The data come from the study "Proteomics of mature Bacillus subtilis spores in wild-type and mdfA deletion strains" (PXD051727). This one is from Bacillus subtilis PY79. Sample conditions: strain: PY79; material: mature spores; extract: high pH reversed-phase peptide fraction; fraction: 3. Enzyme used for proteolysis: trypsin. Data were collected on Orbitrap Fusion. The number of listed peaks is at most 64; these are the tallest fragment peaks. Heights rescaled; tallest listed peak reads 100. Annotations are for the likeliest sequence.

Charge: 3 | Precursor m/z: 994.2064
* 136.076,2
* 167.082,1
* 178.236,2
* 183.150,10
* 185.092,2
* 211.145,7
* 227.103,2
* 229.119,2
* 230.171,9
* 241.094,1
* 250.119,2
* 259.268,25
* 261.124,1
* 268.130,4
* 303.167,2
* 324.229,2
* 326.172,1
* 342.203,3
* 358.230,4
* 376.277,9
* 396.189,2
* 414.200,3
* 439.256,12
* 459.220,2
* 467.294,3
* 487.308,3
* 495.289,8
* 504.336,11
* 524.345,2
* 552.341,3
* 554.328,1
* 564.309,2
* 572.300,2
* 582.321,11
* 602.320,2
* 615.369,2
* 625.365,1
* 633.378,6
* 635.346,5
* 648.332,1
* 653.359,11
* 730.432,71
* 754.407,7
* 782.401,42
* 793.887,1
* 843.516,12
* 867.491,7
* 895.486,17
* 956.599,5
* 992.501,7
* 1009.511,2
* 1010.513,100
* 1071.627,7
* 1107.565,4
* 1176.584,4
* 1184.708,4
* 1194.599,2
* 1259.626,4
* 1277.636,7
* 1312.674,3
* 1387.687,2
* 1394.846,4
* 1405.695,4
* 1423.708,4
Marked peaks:
376.277: y1 +K(+229.16)
504.336: y2 +Q
633.378: y3 +E
730.432: y4 +P
843.516: y5 +L
956.599: y6 +L
1071.627: y7 +D
1184.708: y8 +I
1394.846: y10 +PI
358.230: b2 +(+229.16)-GA
495.289: b3 +H
582.321: b4 +S
653.359: b5 +A
782.401: b6 +E
895.486: b7 +I
1010.513: b8 +D
1107.565: b9 +P
1194.599: b10 +S
648.332: b11 2+ +T
1423.708: b12 +Q
793.887: b13 2+ +Y
487.308: y2-NH3
615.369: y3-H2O
564.309: b4-H2O
635.346: b5-H2O
992.501: b8-H2O
1176.584: b10-H2O
1277.636: b11-H2O
1405.695: b12-H2O
467.294: a3
554.328: a4
625.365: a5
754.407: a6
867.491: a7
167.082: internal-PS-H2O
183.150: internal-PI-CO
185.092: internal-PS
211.145: internal-PI
227.103: internal-PE
229.119: internal-ID
261.124: internal-YP
324.229: internal-PII
326.172: internal-IDP
342.203: internal-IID
414.200: internal-PSTQ
439.256: internal-PIID
552.341: internal-PIIDL
136.076: imm Y
230.171: cleaved tag
Hits:
- (+229.16)-GAHSAEIDPSTQYPIIDLLPEQK(+229.16)	99%
Modifications: a TMT 6/10/11-plex tag on the N-terminus and a TMT 6/10/11-plex tag on K23
Chemical formula: C128[13C]8H216N30[15N]2O42
Monoisotopic mass: 2979.5959 Da
Precursor error: +0.5 ppm
Neutral mass: 2979.597 Da